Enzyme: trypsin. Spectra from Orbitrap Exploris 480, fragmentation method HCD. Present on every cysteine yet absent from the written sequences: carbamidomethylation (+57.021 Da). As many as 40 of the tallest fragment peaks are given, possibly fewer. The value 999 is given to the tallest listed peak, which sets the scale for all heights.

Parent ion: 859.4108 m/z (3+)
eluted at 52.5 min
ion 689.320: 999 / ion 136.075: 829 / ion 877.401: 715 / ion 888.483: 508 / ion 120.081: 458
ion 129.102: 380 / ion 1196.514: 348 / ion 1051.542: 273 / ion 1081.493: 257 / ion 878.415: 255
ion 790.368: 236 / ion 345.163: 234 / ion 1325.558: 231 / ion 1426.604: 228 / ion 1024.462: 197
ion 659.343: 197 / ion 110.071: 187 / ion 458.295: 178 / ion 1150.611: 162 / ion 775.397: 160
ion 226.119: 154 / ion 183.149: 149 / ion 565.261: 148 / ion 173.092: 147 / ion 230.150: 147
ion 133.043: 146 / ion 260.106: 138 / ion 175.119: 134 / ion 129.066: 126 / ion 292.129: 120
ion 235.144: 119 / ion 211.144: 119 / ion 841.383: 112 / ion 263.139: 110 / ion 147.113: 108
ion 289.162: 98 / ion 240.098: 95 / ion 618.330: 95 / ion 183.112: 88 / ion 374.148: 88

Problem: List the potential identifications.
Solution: TKYGDPLIYVTEN[+0.9840]GFSTPSSENR
Confidence: secure, 99%

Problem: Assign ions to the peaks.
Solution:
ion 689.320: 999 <y6> / ion 136.075: 829 <imm. Y> / ion 877.401: 715 <y8> / ion 888.483: 508 <b8> / ion 120.081: 458 <imm. F>
ion 129.102: 380 <unknown> / ion 1196.514: 348 <y11> / ion 1051.542: 273 <b9> / ion 1081.493: 257 <y10> / ion 878.415: 255 <unknown>
ion 790.368: 236 <y7> / ion 345.163: 234 <y6(2+)> / ion 1325.558: 231 <y12> / ion 1426.604: 228 <y13> / ion 1024.462: 197 <y9>
ion 659.343: 197 <unknown> / ion 110.071: 187 <unknown> / ion 458.295: 178 <unknown> / ion 1150.611: 162 <b10> / ion 775.397: 160 <b7>
ion 226.119: 154 <unknown> / ion 183.149: 149 <internal PL-28> / ion 565.261: 148 <b5> / ion 173.092: 147 <unknown> / ion 230.150: 147 <b2>
ion 133.043: 146 <unknown> / ion 260.106: 138 <unknown> / ion 175.119: 134 <y1> / ion 129.066: 126 <unknown> / ion 292.129: 120 <internal GFS>
ion 235.144: 119 <internal YV-28> / ion 211.144: 119 <internal PL> / ion 841.383: 112 <unknown> / ion 263.139: 110 <internal YV> / ion 147.113: 108 <unknown>
ion 289.162: 98 <y2> / ion 240.098: 95 <unknown> / ion 618.330: 95 <unknown> / ion 183.112: 88 <unknown> / ion 374.148: 88 <unknown>

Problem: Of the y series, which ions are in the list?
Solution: y1, y2, y6, y7, y8, y9, y10, y11, y12 and y13.

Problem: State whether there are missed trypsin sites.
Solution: 1, on the C-terminal side of K2.

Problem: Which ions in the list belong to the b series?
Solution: b2, b5, b7, b8, b9 and b10.

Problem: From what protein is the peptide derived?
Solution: Myrosinase (Q00326, Brassica napus), residues 418 to 440 (other genes whose proteins hold it: 20).